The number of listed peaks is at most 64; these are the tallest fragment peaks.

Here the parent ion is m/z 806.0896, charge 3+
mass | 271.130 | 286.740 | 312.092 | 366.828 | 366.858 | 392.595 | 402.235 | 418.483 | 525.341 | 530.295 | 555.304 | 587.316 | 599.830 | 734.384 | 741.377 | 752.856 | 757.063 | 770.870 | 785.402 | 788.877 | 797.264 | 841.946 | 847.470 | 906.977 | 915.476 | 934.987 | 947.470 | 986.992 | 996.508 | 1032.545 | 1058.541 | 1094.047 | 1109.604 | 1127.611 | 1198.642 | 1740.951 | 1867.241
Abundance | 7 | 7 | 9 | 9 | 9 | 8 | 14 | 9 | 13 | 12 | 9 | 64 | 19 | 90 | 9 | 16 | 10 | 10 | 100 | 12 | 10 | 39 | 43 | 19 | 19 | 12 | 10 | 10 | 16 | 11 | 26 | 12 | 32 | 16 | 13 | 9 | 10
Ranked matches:
* VLNVVC(+57.02)DLTIAADNAIFGQTGPK | 90%
Mods: carbamidomethylation on C6 | Chemical formula: C106H174N28O34S | Precursor error: +0.1 ppm | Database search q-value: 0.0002 | From protein: 1,4-dihydroxy-2-naphthoyl-CoA synthase (menB, Q99V48) | Residues: 124-146 | Precursor neutral mass: 2415.247 Da | Stretches of unproven order: V1-V5, C6-I10, A12-D13, N14-A15, T20-K23
Matched peaks: {"734.384": "y7", "587.316": "y6", "847.470": "y8", "1109.604": "b10-H2O", "996.508": "b9-H2O", "1127.611": "b10", "402.235": "y4", "525.341": "b5", "1198.642": "b11", "530.295": "y5", "1094.047": "y21-NH3²⁺", "1032.545": "y10", "986.992": "y19-H2O²⁺"}

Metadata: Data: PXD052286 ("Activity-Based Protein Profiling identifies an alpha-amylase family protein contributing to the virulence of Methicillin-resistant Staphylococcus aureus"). The sample analysed here came from Staphylococcus aureus. Live cells labelled with biotinylated probes (2 µM) or DMSO, lysed in RIPA, streptavidin enrichment, on-bead trypsin digestion, C18 cleanup; nanoLC C18 60 min gradient, Orbitrap Exploris 480 DDA Top20; Proteome Discoverer 2.5. Experimental condition: strain: USA300 JE2; material: cells; medium: tryptic soy agar with 100 mM MgCl2; time: 24 h growth; extract: streptavidin enrichment of probe-labelled proteins. Digestion protease: trypsin. Acquired with CID fragmentation.